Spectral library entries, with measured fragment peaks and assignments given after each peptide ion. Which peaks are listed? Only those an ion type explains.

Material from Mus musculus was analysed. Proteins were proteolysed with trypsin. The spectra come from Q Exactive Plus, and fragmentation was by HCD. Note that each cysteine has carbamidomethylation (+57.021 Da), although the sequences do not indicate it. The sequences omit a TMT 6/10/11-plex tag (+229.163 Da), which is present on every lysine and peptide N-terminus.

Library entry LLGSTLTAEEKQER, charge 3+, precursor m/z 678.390
101.071	4	Q immonium
102.055	5	E immonium
112.087	5	R-NH3 immonium
158.092	7	y1-NH3
173.091	4	int TA
175.118	53	y1
230.169	100	tag ion
304.160	4	y2
315.258	20	a1
343.252	38	b1
395.241	15	y4²⁺
456.336	15	b2
459.761	10	y5²⁺
513.358	8	b3
600.388	10	b4
610.326	4	y8²⁺
673.442	5	a5
683.424	9	b5-H2O
701.436	21	b5
789.413	10	y12²⁺
814.521	8	b6
845.957	19	y13²⁺
915.569	5	b7
918.512	4	y5
930.018	11	b13²⁺
1115.640	4	b9
1118.594	6	y7
1219.642	6	y8
Estimated probability: 99%

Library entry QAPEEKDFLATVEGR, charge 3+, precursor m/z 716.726
102.055	8	E immonium
112.087	5	R-NH3 immonium
120.081	16	F immonium
158.092	11	y1-NH3
175.119	28	y1
215.113	4	y2-NH3
230.170	100	tag ion
232.140	43	y2
330.233	13	a1
358.228	38	b1
401.270	8	a2
429.265	22	b2
628.847	20	b7²⁺
632.338	6	y6
702.380	12	b8²⁺
745.420	6	y7
758.921	7	b9²⁺
794.441	8	b10²⁺
860.456	7	y13²⁺
860.958	12	y13²⁺ isotope
892.486	15	y8
895.978	6	y14²⁺
896.477	10	y14²⁺ isotope
Estimated probability: 99%

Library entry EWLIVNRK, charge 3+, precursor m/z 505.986
112.087	4	R-NH3 immonium
159.092	14	W immonium
230.170	100	tag ion
315.200	3	y3-NH3²⁺
331.219	7	a1
359.212	19	b1
376.276	30	y1
429.789	3	y5²⁺
430.289	3	y5²⁺ isotope
486.332	4	y6²⁺
515.350	5	y2-NH3
517.295	4	a2
545.292	27	b2
570.841	3	b7²⁺
579.374	9	y7²⁺
629.393	18	y3-NH3
658.376	42	b3
728.461	14	y4-NH3
771.459	16	b4
841.544	3	y5-NH3
Estimated probability: 90%

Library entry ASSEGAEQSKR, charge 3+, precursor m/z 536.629
101.071	5	Q immonium
102.055	10	E immonium
112.087	10	R-NH3 immonium
158.092	8	y1-NH3
175.119	48	y1
230.170	100	tag ion
273.212	7	a1
301.206	10	b1
374.237	15	y4²⁺
388.237	8	b2
475.272	6	b3
502.787	14	y7²⁺
602.382	7	y3-NH3
604.314	10	b4
654.338	12	y10²⁺
661.332	20	b5
704.372	6	a6
732.368	15	b6
861.412	9	b7
Estimated probability: 99%